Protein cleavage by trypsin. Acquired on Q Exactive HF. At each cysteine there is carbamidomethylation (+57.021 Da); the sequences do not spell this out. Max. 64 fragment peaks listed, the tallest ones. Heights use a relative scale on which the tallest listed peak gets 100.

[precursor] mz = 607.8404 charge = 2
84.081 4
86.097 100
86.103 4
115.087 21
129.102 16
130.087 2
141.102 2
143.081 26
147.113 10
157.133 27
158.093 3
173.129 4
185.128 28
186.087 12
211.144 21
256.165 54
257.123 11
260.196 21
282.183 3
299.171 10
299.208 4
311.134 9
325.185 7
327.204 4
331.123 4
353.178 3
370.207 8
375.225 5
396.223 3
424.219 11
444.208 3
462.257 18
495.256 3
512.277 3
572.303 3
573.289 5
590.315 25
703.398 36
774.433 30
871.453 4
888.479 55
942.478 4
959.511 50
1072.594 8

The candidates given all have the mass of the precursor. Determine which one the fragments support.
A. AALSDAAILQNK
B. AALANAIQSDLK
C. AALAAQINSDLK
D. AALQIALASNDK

AALANAIQSDLK, listed as B. b and y ions with a match: 5 for A, 14 for B, 10 for C and 5 for D.

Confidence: 0.99
What each peak is: y1 = 147.113; y2 = 260.196; y3 = 375.225; y4 = 462.257; y5 = 590.315; y6 = 703.398; y7 = 774.433; y8 = 888.479; y9 = 959.511; y10 = 1072.594; b2 = 143.081; b3 = 256.165; b4 = 327.204; b6 = 512.277; y1-H2O = 129.102; y1-NH3 = 130.087; y5-H2O = 572.303; y5-NH3 = 573.289; y8-NH3 = 871.453; y9-NH3 = 942.478; b5-NH3 = 424.219; b6-NH3 = 495.256; a2 = 115.087; a4 = 299.208; internal AL-CO = 157.133; internal AN-CO = 158.093; internal AL = 185.128; internal AN = 186.087; internal ANA = 257.123; internal LAN = 299.171; internal QSD = 331.123; internal ALAN = 370.207; internal IQSD = 444.208; imm K-NH3 = 84.081; imm L/I = 86.097